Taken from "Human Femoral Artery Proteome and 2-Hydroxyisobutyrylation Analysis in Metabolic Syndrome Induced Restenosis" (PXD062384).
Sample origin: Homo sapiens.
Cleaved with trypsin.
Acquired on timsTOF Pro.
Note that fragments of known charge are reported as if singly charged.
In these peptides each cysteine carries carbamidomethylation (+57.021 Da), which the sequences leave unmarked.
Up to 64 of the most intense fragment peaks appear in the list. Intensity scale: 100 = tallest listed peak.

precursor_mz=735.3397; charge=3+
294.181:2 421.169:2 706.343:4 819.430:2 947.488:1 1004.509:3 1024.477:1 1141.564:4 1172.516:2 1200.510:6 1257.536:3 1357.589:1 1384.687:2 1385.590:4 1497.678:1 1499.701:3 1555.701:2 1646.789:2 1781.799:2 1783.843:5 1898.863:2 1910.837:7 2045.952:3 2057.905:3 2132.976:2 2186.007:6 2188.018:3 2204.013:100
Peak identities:
294.181,y2
421.169,b4
706.343,y6
819.430,y7
947.488,y9
1004.509,y10
1141.564,y11
1172.516,a10
1200.510,b10
1257.536,b11
1357.589,a13
1384.687,y13
1385.590,b13
1499.701,y14
1555.701,b15
1646.789,y15
1781.799,b17
1783.843,y16
1898.863,y17
1910.837,b18
2045.952,y18
2057.905,b19
2132.976,y19
2204.013,precursor
Assignment: ASFN[Deamidated]HFDKDHGGALGPEEFK, probability 95%
Share of listed intensity explained: 94% | Cleavages seen: 16 of 19 | Taxon: Homo sapiens | Measured neutral mass: 2202.997 Da | Residues whose order the peaks leave open: K8-D9, G12-A13, P16-E17